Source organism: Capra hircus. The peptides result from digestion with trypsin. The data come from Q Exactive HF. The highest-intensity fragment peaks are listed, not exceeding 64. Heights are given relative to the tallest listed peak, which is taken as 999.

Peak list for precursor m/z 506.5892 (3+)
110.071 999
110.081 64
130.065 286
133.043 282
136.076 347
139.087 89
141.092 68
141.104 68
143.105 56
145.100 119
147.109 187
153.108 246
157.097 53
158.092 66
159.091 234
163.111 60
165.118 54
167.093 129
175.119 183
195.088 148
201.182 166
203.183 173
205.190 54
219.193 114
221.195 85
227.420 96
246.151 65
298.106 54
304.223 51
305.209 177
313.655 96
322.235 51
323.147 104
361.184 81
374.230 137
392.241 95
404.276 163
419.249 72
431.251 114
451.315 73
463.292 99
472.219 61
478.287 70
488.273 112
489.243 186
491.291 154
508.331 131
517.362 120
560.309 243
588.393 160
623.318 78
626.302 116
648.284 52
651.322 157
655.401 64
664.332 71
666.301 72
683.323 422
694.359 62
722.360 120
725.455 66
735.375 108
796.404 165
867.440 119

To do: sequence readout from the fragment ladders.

Precursor at m/z 506.5892 and 3+, hence neutral mass 1516.746 Da.

y series, read from the C-terminus, beginning at water plus a proton (19.018):
y1 175.119: +156.101 = R
y2 361.184: +186.065 = E(+57.02)
y3 489.243: +128.059 = Q
y4 626.302: +137.059 = H
y5 683.323: +57.021 = G
y6 796.404: +113.081 = L/I
y7 867.440: +71.036 = A
From: last y ion; to: whole peptide (MH+); difference: 650.31 = a gap that could be C(+57.02) + W, after taking off the terminal +304.21

Starting from a proton (1.007), the b series reads from the N-terminus:
b1 491.291: +490.284 = W with the terminal +304.21
b2 651.322: +160.031 = C(+57.02)
b3 722.360: +71.038 = A

The peptide comes out as (itraq8)-WC(cam)AIGHQE(cam)R, calculated mass 1516.751 Da. The ladders do not distinguish L from I.

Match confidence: high
Labelled peaks:
ion	m/z
imm(H)	110.07
y5	683.32
imm(C(cam))	133.04
imm(W)	159.09
y3	489.24
y1	175.12
y6	796.40
b2	651.32
b1	491.29
b3	722.36
y7	867.44
y4	626.30
internal GHQ	323.15
a1	463.29
y4^2+	313.66
y2	361.18
a2	623.32
y5-NH3	666.30
y1-NH3	158.09
a3	694.36
y3-NH3	472.22